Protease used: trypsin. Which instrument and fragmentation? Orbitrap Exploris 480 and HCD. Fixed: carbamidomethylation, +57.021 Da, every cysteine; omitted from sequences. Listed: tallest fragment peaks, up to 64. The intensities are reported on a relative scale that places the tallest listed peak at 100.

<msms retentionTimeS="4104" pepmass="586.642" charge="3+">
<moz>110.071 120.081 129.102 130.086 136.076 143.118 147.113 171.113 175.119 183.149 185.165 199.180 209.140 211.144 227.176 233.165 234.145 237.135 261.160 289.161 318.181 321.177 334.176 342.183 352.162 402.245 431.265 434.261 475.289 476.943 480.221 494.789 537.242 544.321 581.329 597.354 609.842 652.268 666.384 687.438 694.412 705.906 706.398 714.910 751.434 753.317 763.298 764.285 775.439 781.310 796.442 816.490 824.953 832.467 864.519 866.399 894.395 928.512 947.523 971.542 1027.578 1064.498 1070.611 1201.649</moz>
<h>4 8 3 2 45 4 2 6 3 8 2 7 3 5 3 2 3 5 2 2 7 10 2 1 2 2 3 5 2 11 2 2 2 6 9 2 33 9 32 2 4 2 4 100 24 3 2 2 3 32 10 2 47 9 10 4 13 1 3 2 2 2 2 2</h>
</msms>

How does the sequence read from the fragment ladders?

The precursor m/z of 586.642 at charge 3+ translates to a neutral mass of 1756.904 Da.

y ions in order from the C-terminus, measured from water plus a proton (19.018):
y1 147.113: +128.095 = K
y2 234.145: +87.032 = S
y3 321.177: +87.032 = S
y4 434.261: +113.084 = L/I
y5 581.329: +147.068 = F
y6 694.412: +113.083 = L/I
y7 751.434: +57.022 = G
y8 864.519: +113.085 = L/I
From the last y ion to the intact peptide (MH+): 893.39 = a gap (residues unknown)

With a proton (1.007) as the starting point, the b ladder from the N-terminus reads:
b2 237.135: +236.128 = possibly H + V
b3 352.162: +115.027 = D
b4 480.221: +128.059 = Q
b5 537.242: +57.021 = G
b6 652.268: +115.026 = D
b7 781.310: +129.042 = E
b8 894.395: +113.085 = L/I
b10 1064.498: +170.103 = possibly A + V, or G + L/I

The steps fix [236.128 Da]DQGDELLGLFLSSK, where a mass stands for residues that they leave open. Read L as L or I.

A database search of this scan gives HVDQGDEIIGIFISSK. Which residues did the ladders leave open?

236.128 Da is HV, whose residues add up to 236.127.
The whole peptide comes to 1756.900 Da, against 1756.904 measured.

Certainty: 0.99
Assignments: 147.113: y1 +K, 234.145: y2 +S, 321.177: y3 +S, 434.261: y4 +I, 581.329: y5 +F, 694.412: y6 +I, 751.434: y7 +G, 864.519: y8 +I, 237.135: b2 +HV, 352.162: b3 +D, 480.221: b4 +Q, 537.242: b5 +G, 652.268: b6 +D, 781.310: b7 +E, 894.395: b8 +I, 1064.498: b10 +IG, 129.102: y1-H2O, 130.086: y1-NH3, 763.298: b7-H2O, 764.285: b7-NH3, 209.140: a2, 753.317: a7, 866.399: a8, 318.181: internal GIF, 431.265: internal IGIF, 110.071: H immonium, 120.081: F immonium